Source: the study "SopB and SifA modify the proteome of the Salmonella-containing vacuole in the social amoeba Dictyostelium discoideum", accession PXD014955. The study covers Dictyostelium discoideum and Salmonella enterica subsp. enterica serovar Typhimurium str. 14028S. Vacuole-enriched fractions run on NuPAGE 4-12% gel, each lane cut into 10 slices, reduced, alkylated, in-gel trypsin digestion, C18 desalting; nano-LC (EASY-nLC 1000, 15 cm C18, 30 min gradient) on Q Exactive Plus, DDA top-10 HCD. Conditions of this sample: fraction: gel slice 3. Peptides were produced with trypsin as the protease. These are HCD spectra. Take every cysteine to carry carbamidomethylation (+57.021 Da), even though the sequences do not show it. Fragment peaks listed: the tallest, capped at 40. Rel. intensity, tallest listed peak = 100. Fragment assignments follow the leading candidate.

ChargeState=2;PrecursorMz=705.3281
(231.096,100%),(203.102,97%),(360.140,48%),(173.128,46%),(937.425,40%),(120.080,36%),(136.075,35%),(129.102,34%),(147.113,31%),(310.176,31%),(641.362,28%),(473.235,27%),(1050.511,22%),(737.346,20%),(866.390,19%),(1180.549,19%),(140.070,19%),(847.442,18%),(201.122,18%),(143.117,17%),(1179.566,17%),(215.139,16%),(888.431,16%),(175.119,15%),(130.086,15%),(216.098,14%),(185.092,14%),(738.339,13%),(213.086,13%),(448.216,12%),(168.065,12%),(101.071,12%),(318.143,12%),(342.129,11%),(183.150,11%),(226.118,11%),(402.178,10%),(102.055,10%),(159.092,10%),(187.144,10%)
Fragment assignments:
m/z 147.113: y1
m/z 310.176: y2
m/z 473.235: y3
m/z 737.346: y5
m/z 866.390: y6
m/z 1050.511: y8
m/z 1179.566: y9
m/z 231.096: b2
m/z 360.140: b3
m/z 937.425: b8
m/z 129.102: y1-H2O
m/z 130.086: y1-NH3
m/z 213.086: b2-H2O
m/z 342.129: b3-H2O
m/z 203.102: a2
m/z 102.055: immonium E
m/z 136.075: immonium Y
Best hit: TEELAETYYYK, probability 99%
Explained intensity: 60%; Bond coverage: 7 of 10; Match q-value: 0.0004; Protein match: Actin-binding protein F (abpF, Q54ET6); Observed mass: 1408.642 Da